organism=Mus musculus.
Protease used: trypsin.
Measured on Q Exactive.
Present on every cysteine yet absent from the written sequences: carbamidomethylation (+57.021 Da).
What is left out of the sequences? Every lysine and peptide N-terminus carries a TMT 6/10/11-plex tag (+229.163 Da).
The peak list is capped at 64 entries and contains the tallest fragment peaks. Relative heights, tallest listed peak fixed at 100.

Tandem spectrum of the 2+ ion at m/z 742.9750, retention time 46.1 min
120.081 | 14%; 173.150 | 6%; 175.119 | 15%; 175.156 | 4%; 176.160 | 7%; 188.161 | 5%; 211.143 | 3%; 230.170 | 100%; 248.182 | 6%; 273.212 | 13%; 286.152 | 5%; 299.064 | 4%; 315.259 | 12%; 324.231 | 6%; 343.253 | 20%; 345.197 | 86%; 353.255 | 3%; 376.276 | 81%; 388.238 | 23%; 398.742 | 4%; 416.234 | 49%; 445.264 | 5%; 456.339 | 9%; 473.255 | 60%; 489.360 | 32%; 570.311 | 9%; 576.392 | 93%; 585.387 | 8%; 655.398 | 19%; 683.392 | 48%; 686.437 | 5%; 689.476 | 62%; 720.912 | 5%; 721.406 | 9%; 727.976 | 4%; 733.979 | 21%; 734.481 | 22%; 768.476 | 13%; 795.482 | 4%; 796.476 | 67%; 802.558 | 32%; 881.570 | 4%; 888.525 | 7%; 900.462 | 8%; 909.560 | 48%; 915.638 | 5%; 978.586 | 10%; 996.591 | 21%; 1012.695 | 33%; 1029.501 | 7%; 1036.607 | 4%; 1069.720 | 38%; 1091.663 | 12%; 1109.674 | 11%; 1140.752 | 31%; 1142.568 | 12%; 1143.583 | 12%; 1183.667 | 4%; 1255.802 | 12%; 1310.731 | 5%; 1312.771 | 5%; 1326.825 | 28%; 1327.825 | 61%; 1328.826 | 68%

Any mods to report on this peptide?
No modification to report.

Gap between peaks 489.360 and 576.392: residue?
That is a gap of 87.032, so it matches serine (S) (residue mass 87.032).

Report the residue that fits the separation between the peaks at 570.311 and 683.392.
Gap: 113.081 | Match: leucine or isoleucine (L/I) | Residue mass: 113.084

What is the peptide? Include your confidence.
DAGPLLISLK, very high, 99%

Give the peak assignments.
* 230.170 = cleaved tag
* 576.392 = y3
* 345.197 = b1
* 376.276 = y1
* 796.476 = b6
* 689.476 = y4
* 473.255 = b3
* 416.234 = b2
* 909.560 = b7
* 683.392 = b5
* 1069.720 = y8
* 1012.695 = y7
* 802.558 = y5
* 489.360 = y2
* 1140.752 = y9
* 388.238 = a2
* 996.591 = b8
* 655.398 = a5
* 768.476 = a6
* 1091.663 = b9-H2O
* 1109.674 = b9
* 978.586 = b8-H2O
* 570.311 = b4
* 915.638 = y6
* 445.264 = a3
* 881.570 = a7
* 211.143 = int(PL)

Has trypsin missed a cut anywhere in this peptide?
None were missed.